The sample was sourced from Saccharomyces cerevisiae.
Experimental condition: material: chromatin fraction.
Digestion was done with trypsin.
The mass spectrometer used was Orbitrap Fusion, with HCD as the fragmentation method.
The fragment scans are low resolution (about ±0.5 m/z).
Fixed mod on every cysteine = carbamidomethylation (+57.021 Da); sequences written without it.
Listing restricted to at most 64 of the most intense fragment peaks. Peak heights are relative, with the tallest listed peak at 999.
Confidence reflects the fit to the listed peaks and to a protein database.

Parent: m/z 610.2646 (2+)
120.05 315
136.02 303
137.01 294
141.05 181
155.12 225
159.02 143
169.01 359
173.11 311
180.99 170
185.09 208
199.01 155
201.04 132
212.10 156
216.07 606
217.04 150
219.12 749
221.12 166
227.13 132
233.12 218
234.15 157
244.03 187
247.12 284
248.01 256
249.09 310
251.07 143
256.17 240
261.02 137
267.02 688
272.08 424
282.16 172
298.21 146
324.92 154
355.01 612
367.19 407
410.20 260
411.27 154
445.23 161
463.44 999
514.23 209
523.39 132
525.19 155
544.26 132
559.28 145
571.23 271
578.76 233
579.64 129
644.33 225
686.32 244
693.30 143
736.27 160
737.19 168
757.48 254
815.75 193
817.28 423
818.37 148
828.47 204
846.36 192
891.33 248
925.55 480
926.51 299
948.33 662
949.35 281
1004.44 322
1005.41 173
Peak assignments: 155.12 y1, 256.17 y2, 571.23 y4, 686.32 y5, 817.28 y6, 948.33 y7, 173.11 b2, 272.08 b3, 367.19 y3-H2O, 244.03 a3, 159.02 Imm-W, 818.37 y6 iso1, 949.35 y7 iso1
Best match: DGVMMDWETK[Label:13C(6)15N(2)] (0.99)
Modifications: a heavy SILAC label on K10 | Molecular formula: C45[13C]6H78N10[15N]2O18S2 | Calculated mass: 1218.5140 Da | Intensity explained: 23% | Bond coverage: 7 of 9 | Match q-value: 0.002 | Protein: Protein arginine N-methyltransferase 2 (RMT2, Q03305) | Position in protein: 215-224 | Residues whose order the peaks leave open: D1-G2, W7-E8